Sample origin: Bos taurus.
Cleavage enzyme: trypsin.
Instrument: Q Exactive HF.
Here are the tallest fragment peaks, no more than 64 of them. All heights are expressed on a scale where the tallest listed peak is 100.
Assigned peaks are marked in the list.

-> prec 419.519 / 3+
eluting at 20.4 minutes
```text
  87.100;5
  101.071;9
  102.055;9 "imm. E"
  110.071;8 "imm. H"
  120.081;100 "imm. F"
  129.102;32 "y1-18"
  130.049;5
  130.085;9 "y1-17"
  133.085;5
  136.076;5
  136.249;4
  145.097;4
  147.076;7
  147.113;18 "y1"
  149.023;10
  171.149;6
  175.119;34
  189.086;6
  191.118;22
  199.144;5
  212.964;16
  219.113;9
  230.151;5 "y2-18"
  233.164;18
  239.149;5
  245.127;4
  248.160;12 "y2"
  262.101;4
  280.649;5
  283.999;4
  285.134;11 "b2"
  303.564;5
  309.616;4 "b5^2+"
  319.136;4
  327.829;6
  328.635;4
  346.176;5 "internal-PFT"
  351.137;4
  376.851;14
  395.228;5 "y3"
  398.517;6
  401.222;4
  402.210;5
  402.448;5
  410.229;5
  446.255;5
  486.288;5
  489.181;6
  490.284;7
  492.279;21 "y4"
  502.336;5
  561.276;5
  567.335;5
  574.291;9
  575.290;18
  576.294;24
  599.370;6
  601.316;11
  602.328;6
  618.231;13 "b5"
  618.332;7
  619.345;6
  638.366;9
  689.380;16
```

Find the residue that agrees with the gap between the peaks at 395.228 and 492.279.
The step is 97.051; proline (P) has residue mass 97.053 and matches it.

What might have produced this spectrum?
FHGM[Oxidation]EM[Oxidation]PFTK - firm

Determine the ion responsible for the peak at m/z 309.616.
That peak, m/z 309.616, is b5^2+: the first 5 residues (FHGME), charge 2+.

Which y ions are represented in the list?
y1, y2, y3 and y4.

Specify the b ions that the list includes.
b2 and b5.